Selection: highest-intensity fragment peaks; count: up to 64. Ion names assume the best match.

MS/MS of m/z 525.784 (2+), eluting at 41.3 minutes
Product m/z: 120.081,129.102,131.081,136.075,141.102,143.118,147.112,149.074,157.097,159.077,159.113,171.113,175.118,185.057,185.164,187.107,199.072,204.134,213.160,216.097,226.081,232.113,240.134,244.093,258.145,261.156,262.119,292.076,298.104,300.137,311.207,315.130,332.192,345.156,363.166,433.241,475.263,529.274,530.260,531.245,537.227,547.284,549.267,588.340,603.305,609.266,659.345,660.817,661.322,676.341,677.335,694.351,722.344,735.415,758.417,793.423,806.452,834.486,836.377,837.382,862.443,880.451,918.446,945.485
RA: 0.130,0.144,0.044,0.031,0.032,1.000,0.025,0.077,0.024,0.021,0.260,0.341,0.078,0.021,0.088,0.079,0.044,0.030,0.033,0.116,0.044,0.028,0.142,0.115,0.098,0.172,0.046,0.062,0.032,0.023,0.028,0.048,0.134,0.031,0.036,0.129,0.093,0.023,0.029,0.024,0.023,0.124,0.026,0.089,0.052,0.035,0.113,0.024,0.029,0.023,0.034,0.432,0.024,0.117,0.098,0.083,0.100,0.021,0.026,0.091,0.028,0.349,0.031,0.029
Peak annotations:
147.112	y1
204.134	y2
261.156	y3
332.192	y4
433.241	y5
547.284	y6
694.351	y7
793.423	y8
880.451	y9
171.113	b2
258.145	b3
129.102	y1-H2O
187.107	y2-NH3
529.274	y6-H2O
530.260	y6-NH3
676.341	y7-H2O
862.443	y9-H2O
240.134	b3-H2O
143.118	a2
216.097	int. NT
262.119	int. FN
345.156	int. FNT-H2O
363.166	int. FNT
120.081	imm. F
Top hit: AVSVFNTAGGK
Probability: 99%
Other candidates: none
Mods: none | Matched intensity: 63% | Bond coverage: 9 of 10 | Protein: Uncharacterized protein (Rmet_5484, Q1LBY3) | Species: Cupriavidus metallidurans

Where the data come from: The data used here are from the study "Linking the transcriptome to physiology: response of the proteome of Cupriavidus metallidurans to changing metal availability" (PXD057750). The sample was sourced from Cupriavidus metallidurans CH34. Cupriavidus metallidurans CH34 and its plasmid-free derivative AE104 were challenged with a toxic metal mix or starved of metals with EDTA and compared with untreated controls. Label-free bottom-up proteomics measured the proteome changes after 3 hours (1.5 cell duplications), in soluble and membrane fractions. Sample details: medium: Tris-buffered mineral salt medium with sodium gluconate. Digestion enzyme: trypsin. Precursors were fragmented using HCD; instrument: Orbitrap Exploris 480.